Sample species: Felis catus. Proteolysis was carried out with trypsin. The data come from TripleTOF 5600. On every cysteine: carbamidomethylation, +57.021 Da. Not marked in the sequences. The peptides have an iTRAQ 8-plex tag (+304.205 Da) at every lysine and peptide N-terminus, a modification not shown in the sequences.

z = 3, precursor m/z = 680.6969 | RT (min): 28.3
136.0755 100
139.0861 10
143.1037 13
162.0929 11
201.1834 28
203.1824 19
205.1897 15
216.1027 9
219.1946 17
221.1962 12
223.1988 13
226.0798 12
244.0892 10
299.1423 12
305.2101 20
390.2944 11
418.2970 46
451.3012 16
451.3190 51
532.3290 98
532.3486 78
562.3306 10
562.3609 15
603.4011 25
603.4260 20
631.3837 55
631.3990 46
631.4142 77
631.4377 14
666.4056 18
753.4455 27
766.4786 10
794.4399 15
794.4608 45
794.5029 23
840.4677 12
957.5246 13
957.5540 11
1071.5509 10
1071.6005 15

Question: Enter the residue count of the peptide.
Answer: 12 residues long.

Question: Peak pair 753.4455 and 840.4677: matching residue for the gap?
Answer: The match is serine (S): gap 87.0222, residue mass 87.0320.

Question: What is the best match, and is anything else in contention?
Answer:
  INVYYNESSSQK	0.99

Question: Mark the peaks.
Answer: 136.0755: immonium Y, 532.3486: b2, 631.4142: b3, 451.3190: y1, 418.2970: b1, 794.4608: b4, 753.4455: y4, 603.4011: a3, 305.2101: tag ion, 666.4056: y3, 562.3609: y2-NH3, 957.5246: b5, 840.4677: y5, 390.2944: a1, 766.4786: a4

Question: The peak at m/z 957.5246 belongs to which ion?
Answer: The peak at m/z 957.5246 belongs to b5, i.e. the first 5 residues (INVYY), charge 1+.

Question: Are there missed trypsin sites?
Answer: Count: 0.